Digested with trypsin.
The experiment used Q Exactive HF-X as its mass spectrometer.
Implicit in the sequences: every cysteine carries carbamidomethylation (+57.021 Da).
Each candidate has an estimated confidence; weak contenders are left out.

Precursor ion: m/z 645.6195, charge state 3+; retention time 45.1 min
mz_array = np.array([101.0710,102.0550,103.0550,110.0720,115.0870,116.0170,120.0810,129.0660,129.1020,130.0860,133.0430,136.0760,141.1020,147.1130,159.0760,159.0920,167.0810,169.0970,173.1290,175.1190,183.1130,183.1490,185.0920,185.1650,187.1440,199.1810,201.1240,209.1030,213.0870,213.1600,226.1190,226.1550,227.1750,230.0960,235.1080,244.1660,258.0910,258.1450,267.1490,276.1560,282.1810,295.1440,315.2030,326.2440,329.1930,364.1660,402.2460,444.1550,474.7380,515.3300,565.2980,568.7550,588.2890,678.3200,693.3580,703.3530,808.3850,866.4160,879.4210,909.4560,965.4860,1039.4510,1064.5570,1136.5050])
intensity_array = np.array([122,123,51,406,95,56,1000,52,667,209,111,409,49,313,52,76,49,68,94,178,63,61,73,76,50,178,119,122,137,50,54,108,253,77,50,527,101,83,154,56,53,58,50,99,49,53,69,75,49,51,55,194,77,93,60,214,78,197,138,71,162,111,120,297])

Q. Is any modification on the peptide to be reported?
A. No.

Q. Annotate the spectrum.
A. {"immonium F": 120.0810, "y1-H2O": 129.1020, "y2": 244.1660, "y1": 147.1130, "y10": 1136.5050, "y1-NH3": 130.0860, "y10 2+": 568.7550, "a2": 267.1490, "y8": 879.4210, "immonium Q": 101.0710, "y9": 1039.4510, "immonium C(cam)": 133.0430, "y2-H2O": 226.1550, "y7": 808.3850, "int PCAD": 444.1550, "y6": 693.3580, "b2": 295.1440, "y5": 565.2980, "b3-H2O": 364.1660}

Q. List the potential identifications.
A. FFSASCVPCADQSSFPK - 99%

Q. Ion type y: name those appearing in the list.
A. y1, y2, y5, y6, y7, y8, y9 and y10.